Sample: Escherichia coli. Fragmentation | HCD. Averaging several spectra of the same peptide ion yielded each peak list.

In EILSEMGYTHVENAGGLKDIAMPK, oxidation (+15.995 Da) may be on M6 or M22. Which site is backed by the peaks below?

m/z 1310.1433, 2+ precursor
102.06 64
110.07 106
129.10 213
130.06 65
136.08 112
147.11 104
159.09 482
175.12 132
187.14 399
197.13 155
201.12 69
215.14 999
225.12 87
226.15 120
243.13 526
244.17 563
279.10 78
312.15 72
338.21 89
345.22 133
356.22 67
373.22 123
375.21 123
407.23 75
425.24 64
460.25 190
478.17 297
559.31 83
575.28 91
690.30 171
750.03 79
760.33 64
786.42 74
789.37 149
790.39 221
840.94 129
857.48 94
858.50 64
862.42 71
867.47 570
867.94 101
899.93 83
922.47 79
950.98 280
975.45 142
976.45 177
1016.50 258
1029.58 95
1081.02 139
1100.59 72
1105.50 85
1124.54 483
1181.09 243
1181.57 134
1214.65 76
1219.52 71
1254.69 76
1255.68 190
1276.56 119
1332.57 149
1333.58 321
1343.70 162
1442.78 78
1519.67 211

The modified residue is M6: EILSEM[Oxidation]GYTHVENAGGLKDIAMPK. Judged by y_18^2 at 950.98, y_13 at 1343.70 and b_13 at 1519.67, the fit is to M6 and not to M22.

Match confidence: 0.99
Annotated peaks: 102.06 is a_1, 110.07 is Imm-H, 129.10 is y_1-18, 136.08 is Imm-Y, 147.11 is y_1, 201.12 is LS internal, 215.14 is a_2, 225.12 is b_2-18, 226.15 is y_2-18, 243.13 is b_2, 244.17 is y_2, 338.21 is b_3-18, 356.22 is b_3, 375.21 is y_3, 425.24 is b_4-18, 760.33 is b_13^2, 840.94 is y_16^2, 922.47 is y_17^2, 950.98 is y_18^2, 976.45 is b_9-64, 1029.58 is y_10, 1100.59 is y_11, 1214.65 is y_12, 1343.70 is y_13, 1442.78 is y_14, 1519.67 is b_13